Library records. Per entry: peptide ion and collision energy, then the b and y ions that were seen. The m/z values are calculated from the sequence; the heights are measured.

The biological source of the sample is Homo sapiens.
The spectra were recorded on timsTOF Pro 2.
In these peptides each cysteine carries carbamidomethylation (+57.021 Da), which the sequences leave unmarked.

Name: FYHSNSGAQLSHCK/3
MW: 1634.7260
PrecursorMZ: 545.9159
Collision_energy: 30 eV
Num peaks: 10
322.663 999 y5++
397.167 687 b7++
531.234 680 y4
594.775 723 y11++
644.318 786 y5
736.305 390 b6
772.377 220 y6
793.326 808 b7
864.363 800 b8
992.422 708 b9

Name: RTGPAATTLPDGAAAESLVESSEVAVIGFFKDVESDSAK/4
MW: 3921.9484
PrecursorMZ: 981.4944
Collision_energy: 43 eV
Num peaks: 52
305.182 188 y3
435.246 480 b9++
483.267 197 b5
483.772 183 b10++
489.741 251 y9++
507.241 150 y5
541.285 400 b11++
554.305 364 b6
569.796 268 b12++
605.315 263 b13++
636.284 200 y6
636.809 268 y11++
640.833 649 b14++
655.352 197 b7
665.320 129 y12++
676.352 381 b15++
735.352 188 y7
740.873 409 b16++
756.400 468 b8
771.396 172 y14++
784.389 284 b17++
806.914 310 y15++
840.931 141 b18++
856.449 268 y16++
869.484 999 b9
890.465 407 b19++
920.970 214 y17++
954.987 475 b20++
964.486 235 y18++
998.503 355 b21++
1008.002 327 y19++
1072.523 480 y20++
1081.564 108 b11
1122.057 440 y21++
1125.542 61 y10
1138.585 61 b12
1178.600 324 y22++
1191.593 324 b25++
1209.622 268 b13
1222.116 320 y23++
1272.611 82 y11
1280.659 110 b14
1286.637 677 y24++
1322.155 162 y25++
1351.696 202 b15
1357.674 315 y26++
1393.193 148 y27++
1421.703 167 y28++
1442.716 167 y13
1480.739 120 b16
1527.743 226 y30++
1612.822 118 y15

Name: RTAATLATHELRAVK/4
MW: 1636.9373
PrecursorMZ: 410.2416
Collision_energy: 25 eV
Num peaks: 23
317.218 322 y3
329.193 567 b3
400.230 959 b4
426.756 599 y7++
462.257 153 b9++
473.319 459 y4
477.280 924 y8++
501.278 808 b5
512.799 365 y9++
569.341 252 y10++
583.320 215 b11++
586.404 510 y5
614.362 451 b6
619.864 362 y11++
655.383 311 y12++
685.399 258 b7
696.889 266 b13++
715.446 999 y6
786.447 255 b8
852.505 376 y7
953.553 212 y8
1024.590 156 y9
1137.674 142 y10

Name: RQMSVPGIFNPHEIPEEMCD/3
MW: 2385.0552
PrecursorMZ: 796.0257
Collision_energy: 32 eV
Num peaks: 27
294.075 698 y2
378.695 157 b7++
425.116 393 y3
435.237 423 b8++
508.771 449 b9++
554.159 432 y4
565.792 362 b10++
602.308 380 b5
628.750 414 y10++
682.848 414 b12++
683.201 550 y5
685.771 484 y11++
747.370 340 b13++
756.382 209 b7
759.305 589 y12++
780.254 576 y6
803.912 759 b14++
852.438 305 b15++
869.466 327 b8
916.959 942 b16++
981.481 999 b17++
1016.535 284 b9
1047.001 554 b18++
1127.016 410 b19++
1130.578 183 b10
1256.492 414 y10
1370.535 319 y11

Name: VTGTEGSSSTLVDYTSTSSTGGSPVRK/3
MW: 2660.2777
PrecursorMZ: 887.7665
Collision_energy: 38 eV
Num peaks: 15
359.193 292 b4
488.235 661 b5
582.304 463 y12++
632.289 310 b7
888.490 540 y9
928.473 594 y18++
971.989 230 y19++
1015.505 999 y20++
1020.484 270 b11
1059.021 603 y21++
1076.569 419 y11
1087.532 220 y22++
1152.053 207 y23++
1231.088 481 y25++
1264.649 153 y13

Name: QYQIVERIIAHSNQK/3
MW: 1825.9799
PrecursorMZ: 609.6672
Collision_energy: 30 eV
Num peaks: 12
389.214 999 y3
476.246 512 y4
533.272 500 b4
533.809 935 y9++
598.331 608 y10++
613.305 583 y5
647.865 743 y11++
684.342 922 y6
704.407 487 y12++
768.436 532 y13++
797.426 327 y7
849.968 557 y14++

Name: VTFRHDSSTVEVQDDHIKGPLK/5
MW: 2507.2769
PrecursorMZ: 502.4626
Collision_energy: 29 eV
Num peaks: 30
321.180 756 b5++
357.250 548 y3
378.693 51 b6++
396.758 999 y7++
414.271 446 y4
422.209 730 b7++
454.272 796 y8++
465.725 756 b8++
504.293 299 b4
511.785 705 y9++
516.249 624 b9++
542.366 375 y5
565.783 487 b10++
575.814 705 y10++
625.349 461 y11++
630.304 603 b11++
641.352 345 b5
655.450 137 y6
689.870 684 y12++
739.404 390 y13++
756.379 264 b6
792.509 436 y7
833.444 451 y15++
907.536 436 y8
930.443 396 b8
934.473 629 y17++
1022.563 228 y9
1031.490 421 b9
1130.559 350 b10
1150.621 477 y10